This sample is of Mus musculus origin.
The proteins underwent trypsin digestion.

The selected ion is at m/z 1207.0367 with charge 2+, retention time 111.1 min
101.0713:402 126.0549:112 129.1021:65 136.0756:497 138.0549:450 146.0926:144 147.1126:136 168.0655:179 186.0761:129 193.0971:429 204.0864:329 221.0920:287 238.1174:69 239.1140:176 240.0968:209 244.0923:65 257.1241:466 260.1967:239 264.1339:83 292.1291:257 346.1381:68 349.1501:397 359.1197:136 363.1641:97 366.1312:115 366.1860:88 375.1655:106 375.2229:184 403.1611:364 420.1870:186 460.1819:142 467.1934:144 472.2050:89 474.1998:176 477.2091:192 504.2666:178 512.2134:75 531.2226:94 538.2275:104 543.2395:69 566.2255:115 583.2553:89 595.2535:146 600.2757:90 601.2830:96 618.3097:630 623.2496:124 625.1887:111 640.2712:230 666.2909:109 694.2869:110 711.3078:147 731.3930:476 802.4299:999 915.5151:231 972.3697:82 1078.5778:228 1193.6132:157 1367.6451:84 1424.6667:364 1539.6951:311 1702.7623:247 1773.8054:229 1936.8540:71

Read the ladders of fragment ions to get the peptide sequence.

The neutral mass calculated from the precursor m/z 1207.0367 and charge 2+ is 2412.059 Da.

y series (read from the C-terminus; start 19.018, water plus a proton):
y1 147.1126: +128.0948 = K
y2 260.1967: +113.0841 = L/I
y3 375.2229: +115.0262 = D
y4 504.2666: +129.0437 = E
y5 618.3097: +114.0431 = N
y6 731.3930: +113.0833 = L/I
y7 802.4299: +71.0369 = A
y8 915.5151: +113.0852 = L/I
y9 1078.5778: +163.0627 = Y
y10 1193.6132: +115.0354 = D
y? 1367.6451: +174.0319 = an unassigned stretch
y? 1424.6667: +57.0216 = G
y? 1539.6951: +115.0284 = D
y? 1702.7623: +163.0672 = Y
y? 1773.8054: +71.0431 = A
y? 1936.8540: +163.0486 = Y
From the last y ion up to MH+: 476.21 = an unassigned stretch

Here is the b series, read from the N-terminus and starting from a proton (1.007):
b2 221.0920: +220.0847 = a gap consistent with G + Y
b3 349.1501: +128.0581 = Q
b4 477.2091: +128.0590 = Q
b5 640.2712: +163.0621 = Y
b6 711.3078: +71.0366 = A

From these steps alone: [220.0847 Da]QQYAYDG[174.0319 Da]DYLALNEDLK. Mass does not tell L from I, so L stands for either.

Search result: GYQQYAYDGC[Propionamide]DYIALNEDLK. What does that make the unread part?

Gap 220.0847 -> GY (220.085)
Gap 174.0319 -> C[Propionamide] (174.046)
Total: 2412.058 Da calculated, 2412.059 Da from the precursor.

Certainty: probable
Matched peaks:
147.11 → y1
260.20 → y2
375.22 → y3
504.27 → y4
618.31 → y5
731.39 → y6
802.43 → y7
915.52 → y8
1078.58 → y9
1193.61 → y10
1367.65 → y11
1424.67 → y12
1539.70 → y13
1702.76 → y14
1773.81 → y15
1936.85 → y16
221.09 → b2
349.15 → b3
477.21 → b4
640.27 → b5
711.31 → b6
129.10 → y1-H2O
601.28 → y5-NH3
460.18 → b4-NH3
623.25 → b5-NH3
694.29 → b6-NH3
972.37 → b8-NH3
193.10 → a2
244.09 → internal NE
257.12 → internal QQ
264.13 → internal YQ-CO
292.13 → internal YQ
359.12 → internal NED
363.16 → internal QYA
420.19 → internal YQQ
472.21 → internal LNED
566.23 → internal C[Propionamide]DYI
101.07 → immonium Q
136.08 → immonium Y